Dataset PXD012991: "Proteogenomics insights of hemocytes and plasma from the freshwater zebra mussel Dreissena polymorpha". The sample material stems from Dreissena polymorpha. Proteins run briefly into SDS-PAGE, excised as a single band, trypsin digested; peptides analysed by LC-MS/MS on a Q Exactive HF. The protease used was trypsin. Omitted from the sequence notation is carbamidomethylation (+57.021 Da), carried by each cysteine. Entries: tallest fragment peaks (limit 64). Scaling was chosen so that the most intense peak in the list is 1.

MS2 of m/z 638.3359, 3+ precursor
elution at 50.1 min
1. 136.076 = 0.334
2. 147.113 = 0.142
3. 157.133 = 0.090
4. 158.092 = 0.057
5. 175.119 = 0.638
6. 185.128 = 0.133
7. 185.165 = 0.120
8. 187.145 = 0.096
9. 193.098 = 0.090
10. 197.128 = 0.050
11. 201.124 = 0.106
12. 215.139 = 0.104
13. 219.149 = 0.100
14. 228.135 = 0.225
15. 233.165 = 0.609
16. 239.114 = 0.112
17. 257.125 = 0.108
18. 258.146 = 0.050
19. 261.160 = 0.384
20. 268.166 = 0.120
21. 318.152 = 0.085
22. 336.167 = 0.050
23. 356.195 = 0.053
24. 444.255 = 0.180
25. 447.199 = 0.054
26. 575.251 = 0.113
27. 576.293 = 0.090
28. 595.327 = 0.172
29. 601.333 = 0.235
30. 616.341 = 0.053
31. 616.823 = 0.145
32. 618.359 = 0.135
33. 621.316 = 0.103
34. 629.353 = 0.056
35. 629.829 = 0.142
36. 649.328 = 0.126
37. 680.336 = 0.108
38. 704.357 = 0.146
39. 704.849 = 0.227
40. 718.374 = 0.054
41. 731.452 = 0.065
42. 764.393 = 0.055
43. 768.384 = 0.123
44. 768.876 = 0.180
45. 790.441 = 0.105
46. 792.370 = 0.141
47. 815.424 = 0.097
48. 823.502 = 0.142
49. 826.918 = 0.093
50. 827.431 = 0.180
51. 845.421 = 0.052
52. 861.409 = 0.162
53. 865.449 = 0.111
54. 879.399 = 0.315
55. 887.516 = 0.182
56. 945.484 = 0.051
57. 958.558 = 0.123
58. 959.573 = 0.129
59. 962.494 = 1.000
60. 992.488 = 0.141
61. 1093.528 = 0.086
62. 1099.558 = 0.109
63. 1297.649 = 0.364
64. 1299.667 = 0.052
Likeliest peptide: IFVQQPTHPTYPSLER - 0.99
Mods: none; Formula: C88H133N23O25; Calculated monoisotopic mass: 1911.9843 Da; Precursor mass error: +0.8 ppm; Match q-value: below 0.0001; Observed mass: 1911.986 Da; Order taken from the database: I1-F2, V3-Q5, P6-T7, P12-E15
Ions assigned: 962.494 is y8, 175.119 is y1, 233.165 is a2, 261.160 is b2, 1297.649 is y11, 136.076 is immonium Y, 601.333 is y5, 704.849 is y12-NH3^2, 228.135 is int. VQ, 768.876 is y13-NH3^2, 704.357 is y12-H2O^2, 649.328 is y11^2, 768.384 is y13-H2O^2, 239.114 is int. TH, 865.449 is y7, 1099.558 is y9, 257.125 is int. QQ, 201.124 is int. SL, 826.918 is y14^2, 158.092 is y1-NH3, 764.393 is y6, 616.341 is b5, 356.195 is int. VQQ, 945.484 is y8-NH3, 336.167 is int. PTH